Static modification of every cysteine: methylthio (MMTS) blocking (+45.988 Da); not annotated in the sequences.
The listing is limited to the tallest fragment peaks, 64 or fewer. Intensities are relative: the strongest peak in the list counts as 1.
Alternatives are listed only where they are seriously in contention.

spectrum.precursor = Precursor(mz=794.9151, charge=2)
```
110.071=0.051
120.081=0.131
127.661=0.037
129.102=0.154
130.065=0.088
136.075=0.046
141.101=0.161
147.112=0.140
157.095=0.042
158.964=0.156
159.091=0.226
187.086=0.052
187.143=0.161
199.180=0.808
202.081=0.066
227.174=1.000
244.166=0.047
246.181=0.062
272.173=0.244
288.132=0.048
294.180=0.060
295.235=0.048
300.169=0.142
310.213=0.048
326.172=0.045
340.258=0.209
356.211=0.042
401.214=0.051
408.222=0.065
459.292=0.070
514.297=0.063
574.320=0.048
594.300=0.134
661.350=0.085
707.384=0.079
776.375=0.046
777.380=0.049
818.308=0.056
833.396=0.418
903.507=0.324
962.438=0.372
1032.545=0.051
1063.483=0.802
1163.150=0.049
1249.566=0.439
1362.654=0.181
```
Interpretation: LILWTEGDSDNVVK (0.99)
Chemical formula: C71H113N17O24 | Precursor error: +0.8 ppm | Explained intensity: 72% | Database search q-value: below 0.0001 | Species: Saccharomyces cerevisiae | Observed mass: 1587.816 Da | Stretches of unproven order: N11-V12
Explained peaks: 129.102 = y1-H2O | 147.112 = y1 | 159.091 = imm. W | 199.180 = a2 | 227.174 = b2 | 246.181 = y2 | 272.173 = internal-LW-CO | 288.132 = internal-WT | 300.169 = internal-LW | 340.258 = b3 | 401.214 = internal-LWT | 459.292 = y4 | 574.320 = y5 | 661.350 = y6 | 776.375 = y7 | 833.396 = y8 | 962.438 = y9 | 1063.483 = y10 | 1249.566 = y11 | 1362.654 = y12

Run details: The sample was sourced from Saccharomyces cerevisiae. Conditions of this sample: material: whole cell lysate, affinity pulldown eluate; medium: YPD; time: mid-exponential phase. For digestion, trypsin was used. What were the spectra measured on? Q Exactive.